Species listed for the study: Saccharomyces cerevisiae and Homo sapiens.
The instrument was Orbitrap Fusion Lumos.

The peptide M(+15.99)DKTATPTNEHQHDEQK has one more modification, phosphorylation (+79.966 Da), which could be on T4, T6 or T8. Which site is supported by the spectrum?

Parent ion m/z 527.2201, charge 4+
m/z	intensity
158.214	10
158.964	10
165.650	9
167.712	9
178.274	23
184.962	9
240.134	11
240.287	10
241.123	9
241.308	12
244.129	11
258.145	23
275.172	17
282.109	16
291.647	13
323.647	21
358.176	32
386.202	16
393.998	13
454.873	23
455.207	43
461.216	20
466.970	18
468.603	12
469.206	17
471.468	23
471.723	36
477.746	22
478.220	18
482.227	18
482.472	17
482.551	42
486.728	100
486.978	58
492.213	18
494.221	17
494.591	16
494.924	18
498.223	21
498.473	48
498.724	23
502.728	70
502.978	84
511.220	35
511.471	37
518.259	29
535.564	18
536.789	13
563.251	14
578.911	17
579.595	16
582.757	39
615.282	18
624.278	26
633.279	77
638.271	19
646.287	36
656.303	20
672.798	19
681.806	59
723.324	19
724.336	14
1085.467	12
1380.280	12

b4 at 492.213 and b5 at 563.251: consistent with T6, not with T4. Fits T6, not T8: y11+++ at 454.873, y10++ at 633.279 and y11++ at 681.806. Position of the modification: T6. Written out: M(+15.99)DKTAT(+79.97)PTNEHQHDEQK.

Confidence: 98%
Labelled peaks:
258.15 y2-NH3
275.17 y2
323.65 b6-H3PO4++
386.20 y3-H2O
454.87 y11+++
461.22 y7++
492.21 b4
502.73 parent-H3PO4++++
502.98 parent-H3PO4++++ isotope
511.22 parent-CH4SO++++
511.47 parent-CH4SO++++ isotope
563.25 b5
582.76 y9++
624.28 y10-H2O++
633.28 y10++
646.29 b6-H3PO4
656.30 y5
672.80 y11-H2O++
681.81 y11++
723.32 y12-H3PO4++